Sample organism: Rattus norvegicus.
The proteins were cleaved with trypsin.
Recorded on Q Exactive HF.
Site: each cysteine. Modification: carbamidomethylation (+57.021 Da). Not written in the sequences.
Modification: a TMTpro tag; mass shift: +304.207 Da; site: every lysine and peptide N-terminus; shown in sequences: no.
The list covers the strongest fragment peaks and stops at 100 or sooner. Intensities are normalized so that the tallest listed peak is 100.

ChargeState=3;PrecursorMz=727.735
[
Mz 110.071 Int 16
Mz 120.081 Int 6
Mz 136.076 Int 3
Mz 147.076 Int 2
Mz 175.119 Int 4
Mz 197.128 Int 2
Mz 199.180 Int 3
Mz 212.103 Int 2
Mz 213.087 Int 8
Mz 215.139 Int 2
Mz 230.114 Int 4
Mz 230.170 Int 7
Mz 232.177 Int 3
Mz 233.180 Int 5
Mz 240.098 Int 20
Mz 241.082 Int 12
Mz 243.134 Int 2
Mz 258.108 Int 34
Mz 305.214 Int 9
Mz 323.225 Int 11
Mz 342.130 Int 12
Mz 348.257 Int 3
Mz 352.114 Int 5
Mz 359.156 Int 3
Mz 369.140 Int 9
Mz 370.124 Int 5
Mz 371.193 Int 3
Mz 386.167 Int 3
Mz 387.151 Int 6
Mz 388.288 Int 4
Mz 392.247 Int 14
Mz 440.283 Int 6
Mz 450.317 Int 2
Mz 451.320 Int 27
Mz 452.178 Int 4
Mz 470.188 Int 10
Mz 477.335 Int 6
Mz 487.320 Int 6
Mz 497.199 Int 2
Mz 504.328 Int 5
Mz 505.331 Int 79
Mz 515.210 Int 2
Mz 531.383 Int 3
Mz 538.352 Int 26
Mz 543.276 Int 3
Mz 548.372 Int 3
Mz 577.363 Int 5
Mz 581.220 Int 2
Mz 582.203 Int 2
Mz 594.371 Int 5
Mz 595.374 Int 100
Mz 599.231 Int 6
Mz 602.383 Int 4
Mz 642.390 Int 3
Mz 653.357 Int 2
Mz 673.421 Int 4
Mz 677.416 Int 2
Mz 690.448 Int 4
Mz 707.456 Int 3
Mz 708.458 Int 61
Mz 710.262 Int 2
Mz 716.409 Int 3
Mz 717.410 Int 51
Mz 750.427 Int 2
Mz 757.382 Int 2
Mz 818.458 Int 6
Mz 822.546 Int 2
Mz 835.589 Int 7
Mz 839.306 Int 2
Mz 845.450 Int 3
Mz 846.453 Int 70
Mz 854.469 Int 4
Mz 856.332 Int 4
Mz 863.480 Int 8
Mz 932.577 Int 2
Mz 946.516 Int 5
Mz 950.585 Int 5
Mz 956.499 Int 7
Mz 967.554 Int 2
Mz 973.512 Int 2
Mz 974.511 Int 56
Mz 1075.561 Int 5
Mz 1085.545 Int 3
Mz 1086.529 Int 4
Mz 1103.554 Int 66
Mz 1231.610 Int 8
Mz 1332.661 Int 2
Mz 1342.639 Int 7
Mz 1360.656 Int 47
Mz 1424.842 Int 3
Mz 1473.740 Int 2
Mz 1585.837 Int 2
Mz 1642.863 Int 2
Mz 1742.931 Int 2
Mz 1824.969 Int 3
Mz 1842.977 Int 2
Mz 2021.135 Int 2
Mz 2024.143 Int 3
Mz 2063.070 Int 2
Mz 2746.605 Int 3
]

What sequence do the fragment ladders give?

A neutral mass of 2180.183 Da follows from the precursor at m/z 727.735 with charge 3+.

y ladder from the C-terminus, baseline water + proton = 19.018:
y1 451.320: +432.302 = K(+304.21)
y2 538.352: +87.032 = S
y3 595.374: +57.022 = G
y4 708.458: +113.084 = L/I
y6 950.585: +242.127 = a mass that would fit E + L/I
Last y ion to MH+: 1230.61 = a gap that this step does not resolve

b-ion series, N-terminus onward, starting at 1.007 (a proton):
b1 392.247: +391.240 = S with the terminal +304.21
b2 505.331: +113.084 = L/I
b3 602.383: +97.052 = P
b4 717.410: +115.027 = D
b5 846.453: +129.043 = E
b6 974.511: +128.058 = Q
b7 1103.554: +129.043 = E
b8 1231.610: +128.056 = Q
b9 1360.656: +129.046 = E
b10 1473.740: +113.084 = L/I

The matching peptide is SLPDEQEQEIIGSK; 2180.182 Da is its calculated mass. The steps do not tell L from I, so the letters chosen there are not shown by the ladders.

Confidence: confident
Labelled peaks: 213.087 [internal PD]; 215.139 [internal EI-CO]; 230.114 [internal EQ-CO]; 240.098 [internal EQ-H2O]; 243.134 [internal EI]; 258.108 [internal EQ]; 305.214 [tag ion]; 342.130 [internal PDE]; 369.140 [internal EQE-H2O]; 371.193 [internal QEI]; 386.167 [internal QEQ]; 387.151 [internal EQE]; 392.247 [b1+]; 451.320 [y1+]; 470.188 [internal PDEQ]; 477.335 [a2+]; 487.320 [b2-H2O+]; 505.331 [b2+]; 515.210 [internal EQEQ]; 538.352 [y2+]; 577.363 [y3-H2O+]; 595.374 [y3+]; 599.231 [internal PDEQE]; 602.383 [b3+]; 690.448 [y4-H2O+]; 708.458 [y4+]; 717.410 [b4+]; 818.458 [a5+]; 846.453 [b5+]; 932.577 [y6-H2O+]; 946.516 [a6+]; 950.585 [y6+]; 956.499 [b6-H2O+]; 974.511 [b6+]; 1075.561 [a7+]; 1085.545 [b7-H2O+]; 1086.529 [b7-NH3+]; 1103.554 [b7+]; 1231.610 [b8+]; 1332.661 [a9+]; 1342.639 [b9-H2O+]; 1360.656 [b9+]; 1473.740 [b10+]